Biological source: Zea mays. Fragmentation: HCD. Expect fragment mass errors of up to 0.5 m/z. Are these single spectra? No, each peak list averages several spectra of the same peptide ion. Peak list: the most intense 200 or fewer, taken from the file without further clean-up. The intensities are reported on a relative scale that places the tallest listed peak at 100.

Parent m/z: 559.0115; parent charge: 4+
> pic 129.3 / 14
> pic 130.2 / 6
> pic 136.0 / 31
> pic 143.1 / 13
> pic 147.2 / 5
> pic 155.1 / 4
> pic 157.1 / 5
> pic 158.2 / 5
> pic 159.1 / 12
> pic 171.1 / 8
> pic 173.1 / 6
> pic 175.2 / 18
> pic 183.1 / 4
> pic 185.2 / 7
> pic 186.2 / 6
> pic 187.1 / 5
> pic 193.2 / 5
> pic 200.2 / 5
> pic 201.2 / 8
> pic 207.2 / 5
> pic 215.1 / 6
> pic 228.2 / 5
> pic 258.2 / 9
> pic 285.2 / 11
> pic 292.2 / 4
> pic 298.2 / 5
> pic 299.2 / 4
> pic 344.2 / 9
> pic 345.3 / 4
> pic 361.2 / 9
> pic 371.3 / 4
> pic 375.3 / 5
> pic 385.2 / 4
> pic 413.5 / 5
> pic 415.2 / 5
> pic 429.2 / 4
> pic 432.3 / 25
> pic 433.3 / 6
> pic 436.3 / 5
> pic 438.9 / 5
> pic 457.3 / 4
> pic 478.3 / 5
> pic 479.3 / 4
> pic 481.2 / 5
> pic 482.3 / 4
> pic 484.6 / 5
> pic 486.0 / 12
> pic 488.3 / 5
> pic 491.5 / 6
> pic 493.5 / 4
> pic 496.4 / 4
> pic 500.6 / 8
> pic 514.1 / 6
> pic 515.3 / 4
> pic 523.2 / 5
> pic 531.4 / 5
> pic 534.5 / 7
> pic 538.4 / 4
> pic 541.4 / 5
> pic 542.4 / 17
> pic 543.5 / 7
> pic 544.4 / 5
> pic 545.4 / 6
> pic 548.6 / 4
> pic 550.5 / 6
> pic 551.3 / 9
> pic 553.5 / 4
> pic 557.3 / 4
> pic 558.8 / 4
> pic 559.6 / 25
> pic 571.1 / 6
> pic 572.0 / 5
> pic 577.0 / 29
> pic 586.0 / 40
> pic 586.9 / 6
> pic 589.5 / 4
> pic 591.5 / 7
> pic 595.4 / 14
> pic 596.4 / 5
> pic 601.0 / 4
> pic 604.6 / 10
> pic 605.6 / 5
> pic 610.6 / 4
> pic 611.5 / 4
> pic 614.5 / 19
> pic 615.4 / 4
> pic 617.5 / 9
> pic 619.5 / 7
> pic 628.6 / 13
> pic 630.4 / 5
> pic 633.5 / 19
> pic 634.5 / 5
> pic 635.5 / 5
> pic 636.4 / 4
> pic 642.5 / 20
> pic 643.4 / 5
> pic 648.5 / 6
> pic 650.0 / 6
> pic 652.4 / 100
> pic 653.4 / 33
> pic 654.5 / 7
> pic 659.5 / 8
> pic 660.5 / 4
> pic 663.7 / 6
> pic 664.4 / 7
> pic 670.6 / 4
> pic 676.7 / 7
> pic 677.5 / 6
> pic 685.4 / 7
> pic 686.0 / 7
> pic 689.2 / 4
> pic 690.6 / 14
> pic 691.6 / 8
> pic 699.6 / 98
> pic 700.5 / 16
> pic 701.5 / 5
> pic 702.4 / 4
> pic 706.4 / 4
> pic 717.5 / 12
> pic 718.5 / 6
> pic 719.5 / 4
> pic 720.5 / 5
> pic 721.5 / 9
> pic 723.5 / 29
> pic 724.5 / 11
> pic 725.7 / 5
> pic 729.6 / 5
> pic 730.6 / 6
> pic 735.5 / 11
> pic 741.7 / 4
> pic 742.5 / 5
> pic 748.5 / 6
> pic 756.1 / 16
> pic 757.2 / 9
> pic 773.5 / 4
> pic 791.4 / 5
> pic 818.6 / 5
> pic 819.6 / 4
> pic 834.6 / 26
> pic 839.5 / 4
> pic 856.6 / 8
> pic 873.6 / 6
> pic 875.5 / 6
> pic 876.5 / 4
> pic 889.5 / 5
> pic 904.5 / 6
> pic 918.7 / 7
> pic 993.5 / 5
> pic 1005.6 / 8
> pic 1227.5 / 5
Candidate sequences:
1. AVSFHC(cam)HEDSLNIAGYAWR 99%
Mods: carbamidomethylation on C6 | Chemical formula: C99H141N29O29S | Calculated monoisotopic mass: 2232.0171 Da | Bond coverage: 12 of 18 | Order not fixed by the main ion series: V2-S3, F4-H7, E8-S10
Ions assigned:
175.2 y(1)
361.2 y(2)
432.3 y(3)
595.4 y(4)
652.4 y(5)
723.5 y(6)
659.5 y(16)(3+)
721.5 y(18)(3+)
258.2 b(3)
839.5 b(7)
586.0 b(10)(2+)
642.5 b(11)(2+)
699.6 b(12)(2+)
756.1 b(13)(2+)
344.2 y(2)-NH3
577.0 b(10)-H2O(2+)
143.1 a(2)
542.4 b(5) or b(9)(2+)
633.5 y(11)(2+) or b(11)-H2O(2+)
136.0 Y immonium
159.1 W immonium
433.3 y(3)+i
596.4 y(4)+i
653.4 y(5)+i
724.5 y(6)+i